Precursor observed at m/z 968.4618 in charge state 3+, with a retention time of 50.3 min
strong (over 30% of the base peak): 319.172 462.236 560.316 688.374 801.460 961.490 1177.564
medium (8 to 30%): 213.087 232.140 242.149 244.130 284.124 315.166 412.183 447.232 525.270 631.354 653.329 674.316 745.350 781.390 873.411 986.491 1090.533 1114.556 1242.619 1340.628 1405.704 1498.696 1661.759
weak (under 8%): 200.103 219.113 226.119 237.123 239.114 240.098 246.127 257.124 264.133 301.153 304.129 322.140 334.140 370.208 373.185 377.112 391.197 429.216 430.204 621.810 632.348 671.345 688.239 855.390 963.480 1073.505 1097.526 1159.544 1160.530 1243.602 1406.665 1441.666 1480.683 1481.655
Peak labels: 232.140 -> y2 | 319.172 -> y3 | 447.232 -> y4 | 560.316 -> y5 | 631.354 -> y6 | 688.374 -> y7 | 801.460 -> y8 | 961.490 -> y9 | 1090.533 -> y10 | 1177.564 -> y11 | 1340.628 -> y12 | 1441.666 -> y13 | 1498.696 -> y14 | 1661.759 -> y15 | 244.130 -> b2 | 391.197 -> b3 | 462.236 -> b4 | 674.316 -> b6 | 745.350 -> b7 | 873.411 -> b8 | 986.491 -> b9 | 1114.556 -> b10 | 1242.619 -> b11 | 621.810 -> b11^2 | 429.216 -> y4-H2O | 430.204 -> y4-NH3 | 671.345 -> y7-NH3 | 1073.505 -> y10-NH3 | 1159.544 -> y11-H2O | 1160.530 -> y11-NH3 | 1480.683 -> y14-H2O | 226.119 -> b2-H2O | 1097.526 -> b10-NH3 | 200.103 -> int AQ | 213.087 -> int PD | 219.113 -> int FA | 242.149 -> int QL | 257.124 -> int QQ | 284.124 -> int APD | 304.129 -> int YGT-H2O | 322.140 -> int YGT | 334.140 -> int DFA | 370.208 -> int QLQ | 377.112 -> int SEC[+57.0215] | 412.183 -> int PDAQ | 525.270 -> int PDAQL | 653.329 -> int PDAQLQ
Candidate sequences:
* KDFAPDAQLQQYGTYSEC[+57.0215]LGALQSGR [0.99]
Mods: carbamidomethylation on C18
Intensity explained: 89%
Cleavages seen: 22 of 25
Precursor neutral mass: 2902.364 Da
Stretches of unproven order: K1-D2, P5-D6, G25-R26

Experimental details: Sample origin: Streptomyces peucetius subsp. caesius. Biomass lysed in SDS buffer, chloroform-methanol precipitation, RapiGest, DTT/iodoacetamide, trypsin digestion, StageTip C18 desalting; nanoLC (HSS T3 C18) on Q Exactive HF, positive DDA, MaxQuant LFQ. Proteins were digested with trypsin. MS2 spectra: HCD, acquired on Q Exactive HF.